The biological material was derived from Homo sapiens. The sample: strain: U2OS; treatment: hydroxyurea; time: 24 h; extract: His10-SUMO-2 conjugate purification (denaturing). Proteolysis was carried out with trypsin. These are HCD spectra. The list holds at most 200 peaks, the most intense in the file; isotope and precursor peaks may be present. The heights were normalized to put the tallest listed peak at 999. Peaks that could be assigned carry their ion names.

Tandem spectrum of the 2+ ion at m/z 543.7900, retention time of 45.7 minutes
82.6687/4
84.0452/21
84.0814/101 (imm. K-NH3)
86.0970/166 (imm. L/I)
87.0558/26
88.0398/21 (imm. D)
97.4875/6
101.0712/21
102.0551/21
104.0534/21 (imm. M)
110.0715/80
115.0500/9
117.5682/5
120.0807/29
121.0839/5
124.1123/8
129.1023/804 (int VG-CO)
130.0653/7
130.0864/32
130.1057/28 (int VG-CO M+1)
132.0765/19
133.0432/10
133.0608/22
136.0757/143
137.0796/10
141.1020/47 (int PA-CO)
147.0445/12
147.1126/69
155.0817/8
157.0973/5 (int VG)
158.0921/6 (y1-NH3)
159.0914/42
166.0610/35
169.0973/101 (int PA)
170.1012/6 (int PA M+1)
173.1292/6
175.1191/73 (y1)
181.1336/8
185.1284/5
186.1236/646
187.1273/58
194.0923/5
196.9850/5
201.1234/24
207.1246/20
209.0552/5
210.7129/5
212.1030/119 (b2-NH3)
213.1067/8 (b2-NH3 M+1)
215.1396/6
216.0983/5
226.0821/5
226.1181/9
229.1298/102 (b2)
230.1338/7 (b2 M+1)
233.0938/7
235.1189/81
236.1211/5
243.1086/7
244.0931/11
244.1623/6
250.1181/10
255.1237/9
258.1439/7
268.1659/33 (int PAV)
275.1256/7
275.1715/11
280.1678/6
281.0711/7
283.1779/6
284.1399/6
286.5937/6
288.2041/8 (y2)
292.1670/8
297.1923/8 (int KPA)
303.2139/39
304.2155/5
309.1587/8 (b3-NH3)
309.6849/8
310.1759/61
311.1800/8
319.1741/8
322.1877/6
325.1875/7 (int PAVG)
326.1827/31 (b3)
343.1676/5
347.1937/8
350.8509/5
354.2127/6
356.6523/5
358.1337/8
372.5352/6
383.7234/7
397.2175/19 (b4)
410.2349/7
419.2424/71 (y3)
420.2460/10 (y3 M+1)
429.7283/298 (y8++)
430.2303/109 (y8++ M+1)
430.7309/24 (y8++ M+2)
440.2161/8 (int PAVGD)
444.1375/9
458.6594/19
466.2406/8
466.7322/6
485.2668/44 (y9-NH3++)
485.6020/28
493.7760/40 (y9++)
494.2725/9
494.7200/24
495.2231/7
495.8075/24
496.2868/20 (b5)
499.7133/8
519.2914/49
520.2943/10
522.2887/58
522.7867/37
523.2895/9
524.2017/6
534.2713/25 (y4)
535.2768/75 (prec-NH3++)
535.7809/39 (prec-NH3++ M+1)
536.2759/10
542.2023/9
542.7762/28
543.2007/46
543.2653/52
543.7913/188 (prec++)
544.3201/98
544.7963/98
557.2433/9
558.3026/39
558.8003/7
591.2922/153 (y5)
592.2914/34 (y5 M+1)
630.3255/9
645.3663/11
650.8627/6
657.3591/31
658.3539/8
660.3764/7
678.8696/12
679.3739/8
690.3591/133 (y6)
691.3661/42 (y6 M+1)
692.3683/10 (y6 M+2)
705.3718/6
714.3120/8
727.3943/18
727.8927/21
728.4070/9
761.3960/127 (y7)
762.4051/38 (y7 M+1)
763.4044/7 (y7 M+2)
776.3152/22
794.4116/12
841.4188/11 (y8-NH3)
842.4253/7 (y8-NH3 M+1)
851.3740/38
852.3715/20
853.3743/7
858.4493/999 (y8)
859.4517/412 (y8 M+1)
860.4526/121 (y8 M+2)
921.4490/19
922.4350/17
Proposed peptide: (carb)-GKPAVGDMLR
Match probability: 99%
Modifications: carbamylation on the N-terminus
Chemical formula: C45H79N15O14S
Calculated monoisotopic mass: 1085.5652 Da
Precursor mass error: +0.3 ppm
Share of listed intensity explained: 63%
Protein match: FMR1-interacting protein NUFIP2 (NUFIP2, Q7Z417)
Protein's organism: Homo sapiens
Measured neutral mass: 1085.565 Da